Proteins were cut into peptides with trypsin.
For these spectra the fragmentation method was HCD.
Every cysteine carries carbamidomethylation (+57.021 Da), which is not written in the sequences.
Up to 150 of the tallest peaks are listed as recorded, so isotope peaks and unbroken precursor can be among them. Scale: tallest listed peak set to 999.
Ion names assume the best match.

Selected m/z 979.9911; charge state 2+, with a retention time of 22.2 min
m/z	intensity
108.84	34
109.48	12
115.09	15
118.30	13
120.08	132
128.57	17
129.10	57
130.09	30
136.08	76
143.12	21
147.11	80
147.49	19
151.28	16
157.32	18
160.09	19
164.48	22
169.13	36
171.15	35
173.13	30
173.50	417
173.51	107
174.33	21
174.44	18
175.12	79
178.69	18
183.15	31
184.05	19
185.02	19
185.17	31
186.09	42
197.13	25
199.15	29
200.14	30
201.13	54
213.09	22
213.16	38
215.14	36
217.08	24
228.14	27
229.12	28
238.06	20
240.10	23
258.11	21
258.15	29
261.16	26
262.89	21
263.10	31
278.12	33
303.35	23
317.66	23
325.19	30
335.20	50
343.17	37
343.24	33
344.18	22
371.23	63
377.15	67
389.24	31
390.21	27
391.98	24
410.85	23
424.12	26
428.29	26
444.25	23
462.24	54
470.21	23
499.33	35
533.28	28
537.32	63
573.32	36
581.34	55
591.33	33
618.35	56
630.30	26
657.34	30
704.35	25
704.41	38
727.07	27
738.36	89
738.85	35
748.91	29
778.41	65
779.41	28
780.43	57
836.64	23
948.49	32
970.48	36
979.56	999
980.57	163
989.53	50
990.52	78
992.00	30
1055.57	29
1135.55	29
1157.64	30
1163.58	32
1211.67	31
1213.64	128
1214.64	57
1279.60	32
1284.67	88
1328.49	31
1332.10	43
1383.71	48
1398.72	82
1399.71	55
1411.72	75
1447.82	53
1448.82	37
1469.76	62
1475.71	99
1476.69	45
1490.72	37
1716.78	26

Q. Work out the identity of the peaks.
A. y1 147.11 | y3 335.20 | y5 581.34 | y7 780.43 | y9 1055.57 | y11 1213.64 | y12 1284.67 | y13 1398.72 | y14 1469.76 | b2 263.10 | b3 377.15 | y1-H2O 129.10 | y1-NH3 130.09 | int DNL 343.17 | immonium F 120.08 | y11+i 1214.64 | y13+i 1399.71

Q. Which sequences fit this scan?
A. FDNLANAGTFQAQFVTSK [99%]

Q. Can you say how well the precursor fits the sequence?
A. Computed m/z 979.9840, giving +7.3 ppm error.